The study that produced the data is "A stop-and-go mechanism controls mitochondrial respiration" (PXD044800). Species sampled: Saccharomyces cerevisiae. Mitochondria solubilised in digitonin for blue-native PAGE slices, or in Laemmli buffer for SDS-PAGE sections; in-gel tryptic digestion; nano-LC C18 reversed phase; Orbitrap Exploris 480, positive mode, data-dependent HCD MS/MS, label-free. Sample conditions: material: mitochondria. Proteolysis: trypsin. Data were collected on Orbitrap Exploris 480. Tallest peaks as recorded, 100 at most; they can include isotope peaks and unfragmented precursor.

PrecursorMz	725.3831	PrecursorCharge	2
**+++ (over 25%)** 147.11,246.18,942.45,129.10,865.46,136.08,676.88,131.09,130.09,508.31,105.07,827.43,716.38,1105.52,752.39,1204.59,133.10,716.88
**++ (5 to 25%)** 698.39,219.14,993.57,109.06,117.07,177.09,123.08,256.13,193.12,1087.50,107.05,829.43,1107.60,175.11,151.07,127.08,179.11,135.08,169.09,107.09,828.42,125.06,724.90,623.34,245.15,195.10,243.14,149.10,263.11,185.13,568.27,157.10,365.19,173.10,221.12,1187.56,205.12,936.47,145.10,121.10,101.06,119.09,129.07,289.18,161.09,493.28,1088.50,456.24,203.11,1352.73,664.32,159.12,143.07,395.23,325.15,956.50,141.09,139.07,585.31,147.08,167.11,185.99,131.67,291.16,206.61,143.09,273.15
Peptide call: [Formyl]-LNSNKLEDYVVK
Confidence: 0.90
Modified residues: formylation on the N-terminus
Formula: C64H104N16O22
Mass error: +0.4 ppm
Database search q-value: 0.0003
Protein match: Small ribosomal subunit protein bS1m (MRP51, Q02950)
Species: Saccharomyces cerevisiae
Neutral mass: 1448.752 Da
Order not fixed by the main ion series: L1-N2
Fragment ions:
| m/z | ion |
|---|---|
| 147.11 | y1 |
| 246.18 | y2 |
| 942.45 | b8 |
| 129.10 | y1-H2O |
| 865.46 | y7 |
| 136.08 | imm. Y |
| 130.09 | y1-NH3 |
| 508.31 | y4 |
| 827.43 | b7 |
| 716.38 | parent-H2O²⁺ |
| 1105.52 | b9 |
| 752.39 | y6 |
| 1204.59 | b10 |
| 716.88 | parent-H2O²⁺ M+1 |
| 698.39 | b6 |
| 993.57 | y8 |
| 256.13 | b2 |
| 1087.50 | b9-H2O |
| 1107.60 | y9 |
| 828.42 | b7 M+1 |
| 623.34 | y5 |
| 568.27 | b5-NH3 |
| 1187.56 | b10-NH3 |
| 1088.50 | b9-H2O M+1 |
| 325.15 | b3-H2O |
| 585.31 | b5 |